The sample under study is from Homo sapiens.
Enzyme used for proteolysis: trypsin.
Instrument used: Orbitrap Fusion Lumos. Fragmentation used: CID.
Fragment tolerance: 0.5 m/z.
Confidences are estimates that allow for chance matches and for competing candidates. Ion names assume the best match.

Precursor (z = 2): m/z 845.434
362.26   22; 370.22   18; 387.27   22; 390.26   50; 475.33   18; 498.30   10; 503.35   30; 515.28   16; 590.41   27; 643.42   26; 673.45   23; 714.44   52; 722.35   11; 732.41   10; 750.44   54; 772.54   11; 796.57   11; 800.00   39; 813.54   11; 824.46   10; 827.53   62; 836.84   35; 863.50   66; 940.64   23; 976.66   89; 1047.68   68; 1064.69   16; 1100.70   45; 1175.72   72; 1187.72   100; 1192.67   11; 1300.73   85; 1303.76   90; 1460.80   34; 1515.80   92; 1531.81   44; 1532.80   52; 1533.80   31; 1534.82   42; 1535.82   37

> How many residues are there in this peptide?
Its length is 12 residues.

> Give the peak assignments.
387.27 is y3+, 515.28 is y4+, 643.42 is y5+, 714.44 is y6+, 827.53 is y7+, 940.64 is y8+, 1100.70 is y9+, 1187.72 is y10+, 1300.73 is y11+, 390.26 is b1+, 503.35 is b2+, 590.41 is b3+, 750.44 is b4+, 863.50 is b5+, 976.66 is b6+, 1047.68 is b7+, 1175.72 is b8+, 1303.76 is b9+, 1515.80 is b11+, 370.22 is y3-NH3+, 498.30 is y4-NH3+, 732.41 is b4-H2O+, 362.26 is a1+, 475.33 is a2+, 722.35 is a4+, 836.84 is p-H2O++

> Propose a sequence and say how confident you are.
{"(tmt)-C(cam)LSC(cam)ILAQQPDR": "very high"}